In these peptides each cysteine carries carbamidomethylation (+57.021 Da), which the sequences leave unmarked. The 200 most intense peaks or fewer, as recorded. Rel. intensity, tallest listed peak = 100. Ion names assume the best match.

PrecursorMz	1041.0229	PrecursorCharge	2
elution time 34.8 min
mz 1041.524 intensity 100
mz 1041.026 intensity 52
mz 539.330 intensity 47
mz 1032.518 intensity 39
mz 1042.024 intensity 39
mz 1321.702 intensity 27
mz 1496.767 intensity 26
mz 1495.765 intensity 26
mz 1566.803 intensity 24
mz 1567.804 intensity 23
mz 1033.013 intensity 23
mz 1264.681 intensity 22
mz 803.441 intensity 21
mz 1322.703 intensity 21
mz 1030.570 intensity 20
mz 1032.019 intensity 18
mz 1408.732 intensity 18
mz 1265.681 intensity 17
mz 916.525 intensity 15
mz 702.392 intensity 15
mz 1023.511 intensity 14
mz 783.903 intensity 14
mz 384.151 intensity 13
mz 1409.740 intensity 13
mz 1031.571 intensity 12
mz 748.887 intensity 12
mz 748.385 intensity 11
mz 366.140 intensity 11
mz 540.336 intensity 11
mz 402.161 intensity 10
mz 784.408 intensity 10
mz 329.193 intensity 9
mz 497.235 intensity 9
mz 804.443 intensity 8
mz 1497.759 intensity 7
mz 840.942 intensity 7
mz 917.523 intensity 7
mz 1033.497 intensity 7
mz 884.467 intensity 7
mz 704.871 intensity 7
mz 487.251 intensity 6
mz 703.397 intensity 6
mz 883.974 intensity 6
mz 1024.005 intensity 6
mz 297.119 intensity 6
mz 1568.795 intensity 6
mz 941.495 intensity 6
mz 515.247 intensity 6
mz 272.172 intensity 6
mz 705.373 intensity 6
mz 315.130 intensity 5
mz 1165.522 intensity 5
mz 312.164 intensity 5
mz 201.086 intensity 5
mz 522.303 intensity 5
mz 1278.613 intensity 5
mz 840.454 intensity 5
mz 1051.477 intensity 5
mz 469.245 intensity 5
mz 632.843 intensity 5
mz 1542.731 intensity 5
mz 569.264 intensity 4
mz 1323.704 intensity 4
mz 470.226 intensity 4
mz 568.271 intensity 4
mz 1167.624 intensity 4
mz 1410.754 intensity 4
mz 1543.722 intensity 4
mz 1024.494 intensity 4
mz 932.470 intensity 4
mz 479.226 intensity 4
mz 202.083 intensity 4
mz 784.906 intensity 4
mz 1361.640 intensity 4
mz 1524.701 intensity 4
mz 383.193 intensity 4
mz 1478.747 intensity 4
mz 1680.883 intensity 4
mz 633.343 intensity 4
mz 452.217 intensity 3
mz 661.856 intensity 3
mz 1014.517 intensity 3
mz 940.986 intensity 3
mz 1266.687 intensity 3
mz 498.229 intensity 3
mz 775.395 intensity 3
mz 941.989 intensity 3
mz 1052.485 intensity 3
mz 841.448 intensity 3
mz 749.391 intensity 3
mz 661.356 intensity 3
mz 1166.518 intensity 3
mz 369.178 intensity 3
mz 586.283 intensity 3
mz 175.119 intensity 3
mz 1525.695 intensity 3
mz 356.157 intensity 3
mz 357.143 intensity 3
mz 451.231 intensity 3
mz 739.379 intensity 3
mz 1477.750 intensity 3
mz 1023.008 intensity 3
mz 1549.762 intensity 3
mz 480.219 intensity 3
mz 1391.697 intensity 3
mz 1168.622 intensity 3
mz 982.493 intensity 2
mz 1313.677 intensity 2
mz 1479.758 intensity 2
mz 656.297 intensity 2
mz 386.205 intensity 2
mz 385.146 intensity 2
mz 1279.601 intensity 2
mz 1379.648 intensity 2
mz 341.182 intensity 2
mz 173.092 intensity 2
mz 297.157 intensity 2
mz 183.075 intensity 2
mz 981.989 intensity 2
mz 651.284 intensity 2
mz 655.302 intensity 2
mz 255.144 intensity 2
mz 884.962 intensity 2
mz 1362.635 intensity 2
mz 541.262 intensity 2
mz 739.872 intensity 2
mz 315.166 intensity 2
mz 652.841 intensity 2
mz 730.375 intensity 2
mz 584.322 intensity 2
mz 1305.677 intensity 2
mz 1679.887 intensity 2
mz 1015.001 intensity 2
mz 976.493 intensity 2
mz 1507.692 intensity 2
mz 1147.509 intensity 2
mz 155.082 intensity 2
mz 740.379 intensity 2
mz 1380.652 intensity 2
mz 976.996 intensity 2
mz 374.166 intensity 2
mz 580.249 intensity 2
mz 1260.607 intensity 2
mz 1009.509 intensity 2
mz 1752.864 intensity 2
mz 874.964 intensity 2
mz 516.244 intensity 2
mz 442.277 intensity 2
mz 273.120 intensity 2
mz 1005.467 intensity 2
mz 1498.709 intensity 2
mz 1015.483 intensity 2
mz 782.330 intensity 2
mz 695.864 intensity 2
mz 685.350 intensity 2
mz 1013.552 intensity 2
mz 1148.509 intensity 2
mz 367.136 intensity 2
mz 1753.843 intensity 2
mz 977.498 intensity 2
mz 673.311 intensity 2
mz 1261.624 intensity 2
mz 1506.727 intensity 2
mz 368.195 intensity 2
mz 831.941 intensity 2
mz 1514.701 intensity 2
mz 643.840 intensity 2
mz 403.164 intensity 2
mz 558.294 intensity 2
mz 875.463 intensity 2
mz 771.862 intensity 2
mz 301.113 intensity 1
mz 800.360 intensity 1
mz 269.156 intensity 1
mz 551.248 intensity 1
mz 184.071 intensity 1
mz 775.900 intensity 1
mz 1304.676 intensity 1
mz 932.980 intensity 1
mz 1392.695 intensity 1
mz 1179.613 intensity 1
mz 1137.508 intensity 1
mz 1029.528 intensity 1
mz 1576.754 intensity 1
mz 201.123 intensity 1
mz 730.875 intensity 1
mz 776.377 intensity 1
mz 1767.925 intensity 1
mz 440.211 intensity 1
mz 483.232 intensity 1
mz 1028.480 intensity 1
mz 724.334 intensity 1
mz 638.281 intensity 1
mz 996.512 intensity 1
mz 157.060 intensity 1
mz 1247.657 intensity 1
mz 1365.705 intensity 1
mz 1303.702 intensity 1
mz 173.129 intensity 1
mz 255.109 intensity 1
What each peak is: 175.119 [y_1 +R], 272.172 [y_2 +P], 329.193 [y_3 +G], 442.277 [y_4 +L], 539.330 [y_5 +P], 702.392 [y_6 +Y], 803.441 [y_7 +T], 916.525 [y_8 +L], 1030.570 [y_9 +N], 1167.624 [y_10 +H], 584.322 [y_10(2+)], 1264.681 [y_11 +P], 632.843 [y_11(2+)], 1321.702 [y_12 +G], 661.356 [y_12(2+)], 1408.732 [y_13 +S], 704.871 [y_13(2+)], 1495.765 [y_14 +S], 748.385 [y_14(2+)], 1566.803 [y_15 +A], 783.903 [y_15(2+)], 1679.887 [y_16 +L], 840.454 [y_16(2+)], 940.986 [y_18(2+) +NS], 976.493 [y_19(2+) +A], 201.086 [b_2 +EA], 315.130 [b_3 +N], 402.161 [b_4 +S], 515.247 [b_5 +L], 586.283 [b_6 +A], 673.311 [b_7 +S], 1051.477 [b_11], 1165.522 [b_12 +N], 1278.613 [b_13 +L], 1379.648 [b_14 +T], 1542.731 [b_15 +Y], 771.862 [b_15(2+)], 1752.864 [b_17 +PL], 255.144 [y_2-NH3], 312.164 [y_3-NH3], 522.303 [y_5-NH3], 1013.552 [y_9-NH3], 1247.657 [y_11-NH3], 1303.702 [y_12-H2O], 1304.676 [y_12-NH3], 652.841 [y_12-NH3(2+)], 1391.697 [y_13-NH3], 695.864 [y_13-H2O(2+)], 1477.750 [y_14-H2O], 1478.747 [y_14-NH3], 739.379 [y_14-H2O(2+)], 1549.762 [y_15-NH3], 775.395 [y_15-NH3(2+)], 831.941 [y_16-NH3(2+)], 874.964 [y_17-H2O(2+)], 932.470 [y_18-NH3(2+)], 183.075 [b_2-H2O], 297.119 [b_3-H2O], 384.151 [b_4-H2O], 497.235 [b_5-H2O], 568.271 [b_6-H2O], 655.302 [b_7-H2O], 1147.509 [b_12-H2O], 1260.607 [b_13-H2O], 1361.640 [b_14-H2O], 1524.701 [b_15-H2O], 173.092 [a_2], 374.166 [a_4], 487.251 [a_5], 1032.019 [precursor-H2O(2+)], 1032.518 [precursor-NH3(2+)], 1041.026 [precursor(2+)], 155.082 [internal-GP], 173.129 [internal-SL-CO], 184.071 [internal-NS-H2O], 201.123 [internal-SL], 202.083 [internal-NS], 255.109 [internal-ANS-H2O], 273.120 [internal-ANS], 297.157 [internal-NSL-H2O], 315.166 [internal-NSL], 386.205 [internal-ANSL], 403.164 [b_4 M+1], 540.336 [y_5 M+1], 633.343 [y_11(2+) M+1], 661.856 [y_12(2+) M+1], 703.397 [y_6 M+1], 705.373 [y_13(2+) M+1], 748.887 [y_14(2+) M+1], 749.391 [y_14(2+) M+2], 775.900 [y_15-NH3(2+) M+1], 784.408 [y_15(2+) M+1], 784.906 [y_15(2+) M+2], 804.443 [y_7 M+1], 875.463 [y_17-H2O(2+) M+1], 917.523 [y_8 M+1], 932.980 [y_18-NH3(2+) M+1], 941.495 [y_18(2+) M+1], 941.989 [y_18(2+) M+2], 976.996 [y_19(2+) M+1], 977.498 [y_19(2+) M+2], 1031.571 [y_9 M+1], 1033.013 [precursor-NH3(2+) M+1], 1041.524 [precursor(2+) M+1], 1042.024 [precursor(2+) M+2], 1052.485 [b_11 M+1], 1148.509 [b_12-H2O M+1], 1166.518 [b_12 M+1], 1168.622 [y_10 M+1], 1265.681 [y_11 M+1], 1266.687 [y_11 M+2], 1305.677 [y_12-NH3 M+1], 1322.703 [y_12 M+1], 1323.704 [y_12 M+2], 1362.635 [b_14-H2O M+1], 1380.652 [b_14 M+1], 1392.695 [y_13-NH3 M+1], 1409.740 [y_13 M+1], 1410.754 [y_13 M+2], 1479.758 [y_14-NH3 M+1], 1496.767 [y_14 M+1], 1497.759 [y_14 M+2], 1525.695 [b_15-H2O M+1], 1543.722 [b_15 M+1], 1567.804 [y_15 M+1], 1568.795 [y_15 M+2], 1680.883 [y_16 M+1]
Candidate sequences:
  EANSLASSGPHNLTYPLGPR (almost certain)
Precursor mass error: -1.2 ppm | Matched intensity: 84% | Neutral mass: 2080.031 Da | Order not fixed by the main ion series: none

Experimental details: Method used for fragmentation: HCD. The peptides are synthetic standards.